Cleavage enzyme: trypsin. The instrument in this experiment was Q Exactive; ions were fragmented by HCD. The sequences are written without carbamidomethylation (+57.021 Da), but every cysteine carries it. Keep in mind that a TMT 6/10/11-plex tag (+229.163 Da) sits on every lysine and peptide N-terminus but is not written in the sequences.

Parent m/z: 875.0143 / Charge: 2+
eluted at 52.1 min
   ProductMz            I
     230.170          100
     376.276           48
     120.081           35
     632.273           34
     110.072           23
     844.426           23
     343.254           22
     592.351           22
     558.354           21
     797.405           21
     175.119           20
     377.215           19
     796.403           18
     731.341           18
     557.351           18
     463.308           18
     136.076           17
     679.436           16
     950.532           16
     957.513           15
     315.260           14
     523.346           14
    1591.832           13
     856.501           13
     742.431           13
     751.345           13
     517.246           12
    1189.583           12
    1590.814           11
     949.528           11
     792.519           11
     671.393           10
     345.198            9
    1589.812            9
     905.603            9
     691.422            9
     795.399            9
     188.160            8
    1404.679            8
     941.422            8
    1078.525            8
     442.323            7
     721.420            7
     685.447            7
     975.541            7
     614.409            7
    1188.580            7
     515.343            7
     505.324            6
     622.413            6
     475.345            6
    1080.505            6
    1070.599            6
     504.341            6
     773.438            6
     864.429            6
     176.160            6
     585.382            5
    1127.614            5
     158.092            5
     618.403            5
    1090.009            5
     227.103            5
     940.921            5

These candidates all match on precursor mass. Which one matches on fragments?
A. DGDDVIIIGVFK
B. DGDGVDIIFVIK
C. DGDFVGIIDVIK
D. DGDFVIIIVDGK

Final answer: A, DGDDVIIIGVFK. b and y ions with a match: 14 for A, 3 for B, 3 for C and 3 for D.

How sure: very high
Ions assigned:
  376.28 y1
  523.35 y2
  622.41 y3
  679.44 y4
  792.52 y5
  905.60 y6
  345.20 b1
  517.25 b3
  632.27 b4
  731.34 b5
  844.43 b6
  957.51 b7
  1070.60 b8
  1127.61 b9
  120.08 imm F
  230.17 intact tag